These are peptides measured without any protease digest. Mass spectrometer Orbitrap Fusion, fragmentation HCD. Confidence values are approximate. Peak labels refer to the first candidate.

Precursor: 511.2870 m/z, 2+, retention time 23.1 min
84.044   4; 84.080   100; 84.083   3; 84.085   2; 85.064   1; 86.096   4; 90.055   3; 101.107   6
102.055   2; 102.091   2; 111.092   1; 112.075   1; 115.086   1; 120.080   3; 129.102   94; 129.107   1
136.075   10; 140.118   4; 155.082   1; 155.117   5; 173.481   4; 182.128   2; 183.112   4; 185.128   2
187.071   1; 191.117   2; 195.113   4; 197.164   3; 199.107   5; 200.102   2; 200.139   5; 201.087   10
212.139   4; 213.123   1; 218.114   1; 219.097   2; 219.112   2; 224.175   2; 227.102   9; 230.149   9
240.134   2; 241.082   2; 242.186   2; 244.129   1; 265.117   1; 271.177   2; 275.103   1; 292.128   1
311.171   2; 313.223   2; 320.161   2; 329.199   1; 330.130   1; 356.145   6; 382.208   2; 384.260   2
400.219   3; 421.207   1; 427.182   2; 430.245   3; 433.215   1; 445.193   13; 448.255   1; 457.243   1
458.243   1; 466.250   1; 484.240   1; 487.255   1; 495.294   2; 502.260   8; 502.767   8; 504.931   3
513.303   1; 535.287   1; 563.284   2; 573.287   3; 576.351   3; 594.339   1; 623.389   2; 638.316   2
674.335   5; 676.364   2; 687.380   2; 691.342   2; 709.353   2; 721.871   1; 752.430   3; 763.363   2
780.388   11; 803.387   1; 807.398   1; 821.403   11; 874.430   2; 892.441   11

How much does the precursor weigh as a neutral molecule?
1020.559 Da. Working: subtract the proton mass 1.00728 from the m/z, then multiply by 2.

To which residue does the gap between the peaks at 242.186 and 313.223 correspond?
gap=71.037; residue=alanine (A); residue mass=71.037

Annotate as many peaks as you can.
90.055,y1
218.114,y2
638.316,y5
709.353,y6
780.388,y7
242.186,b2
313.223,b3
384.260,b4
200.102,y2-H2O
201.087,y2-NH3
691.342,y6-H2O
763.363,y7-NH3
224.175,b2-H2O
623.389,b6-H2O
101.107,a1
84.044,imm. E-H2O
84.080,imm. K-NH3
86.096,imm. L/I
102.055,imm. E
136.075,imm. Y

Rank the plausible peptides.
KLAAKEYQA, 0.99
Probable second peptide in the scan: KAFTKPEEA [z=2] - b2 200.139, y2 219.097, y4 445.193, b4 448.255, y5 573.287, b5 576.351, y6 674.335, y7 821.403, y8 892.441